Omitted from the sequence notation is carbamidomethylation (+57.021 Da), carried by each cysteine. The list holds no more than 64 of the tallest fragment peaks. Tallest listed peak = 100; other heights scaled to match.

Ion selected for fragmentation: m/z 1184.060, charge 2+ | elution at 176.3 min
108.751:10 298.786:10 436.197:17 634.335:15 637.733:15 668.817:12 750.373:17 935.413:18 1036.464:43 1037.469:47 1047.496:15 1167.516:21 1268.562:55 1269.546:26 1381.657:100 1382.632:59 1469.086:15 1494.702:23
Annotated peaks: 436.20 y(3) +CTR, 634.34 y(5) +VV, 935.41 y(8) +ADD, 1036.46 y(9) +T, 1167.52 y(10) +M, 1268.56 y(11) +T, 1381.66 y(12) +L, 1494.70 y(13) +I, 1037.47 y(9) isotope
Proposed peptide: ELTNDGELILTMTADDVVCTR selected as M+1 (0.70); alternatively ELTN(deam)DGELILTMTADDVVCTR (0.20)
Protein's organism: Homo sapiens

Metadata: The sample was sourced from Homo sapiens. Enzyme used for proteolysis: trypsin. Note that fragmentation was by HCD.